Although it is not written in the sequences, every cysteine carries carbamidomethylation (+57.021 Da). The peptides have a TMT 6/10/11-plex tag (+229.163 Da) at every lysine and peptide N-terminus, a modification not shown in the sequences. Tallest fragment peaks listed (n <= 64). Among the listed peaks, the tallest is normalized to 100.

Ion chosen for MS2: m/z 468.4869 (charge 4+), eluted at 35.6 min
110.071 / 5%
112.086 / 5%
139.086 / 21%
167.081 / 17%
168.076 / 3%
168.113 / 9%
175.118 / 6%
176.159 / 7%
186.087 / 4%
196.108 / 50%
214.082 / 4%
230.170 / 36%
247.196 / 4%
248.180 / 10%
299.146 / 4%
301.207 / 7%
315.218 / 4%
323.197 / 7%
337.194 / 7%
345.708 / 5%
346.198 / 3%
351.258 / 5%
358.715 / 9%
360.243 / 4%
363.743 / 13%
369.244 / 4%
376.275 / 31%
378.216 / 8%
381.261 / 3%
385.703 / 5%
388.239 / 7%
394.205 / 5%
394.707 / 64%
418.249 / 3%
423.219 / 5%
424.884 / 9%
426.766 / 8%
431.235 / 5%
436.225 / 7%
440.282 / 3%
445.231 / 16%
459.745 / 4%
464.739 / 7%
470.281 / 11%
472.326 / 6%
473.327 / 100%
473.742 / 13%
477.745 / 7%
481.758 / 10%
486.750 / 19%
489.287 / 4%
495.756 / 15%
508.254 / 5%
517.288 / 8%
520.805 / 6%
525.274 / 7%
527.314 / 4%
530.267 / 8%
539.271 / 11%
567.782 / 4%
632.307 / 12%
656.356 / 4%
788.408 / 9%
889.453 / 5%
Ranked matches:
1) RASEDTTSGS[Phospho]PPK [0.90]
2) RASEDTT[Phospho]SGSPPK [0.05]
Calculated monoisotopic mass: 1869.9239 Da | Error: -2.9 ppm | Intensity explained: 50% | Cleavages seen: 8 of 12 | From protein: Apoptosis inhibitor 5 (API5, Q9BZZ5) | Location: 455-467 | Precursor neutral mass: 1869.918 Da | Stretches of unproven order: R1-E4, S10-P11
Fragment annotation (top candidate): 112.09 [Imm-R-NH3], 230.17 [cleaved tag], 337.19 [b4 2+], 376.28 [y1], 385.70 [b5-H2O 2+], 394.71 [b5 2+], 436.23 [b6-H2O 2+], 440.28 [b2-NH3], 445.23 [b6 2+], 473.33 [y2], 486.75 [b7-H2O 2+], 495.76 [b7 2+], 527.31 [b3-NH3], 530.27 [b8-H2O 2+], 539.27 [b8 2+], 567.78 [b9 2+], 656.36 [b4-NH3], 788.41 [b5], 889.45 [b6]

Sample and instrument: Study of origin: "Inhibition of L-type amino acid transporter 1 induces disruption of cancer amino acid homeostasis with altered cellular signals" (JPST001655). This one is from Homo sapiens. Recorded for this sample: material: biliary tract cancer cells; strain: KKU-055; time: 30 min; extract: Fe(III)-IMAC phosphopeptide enrichment. Protease: trypsin. Mass spectrometer: Q Exactive.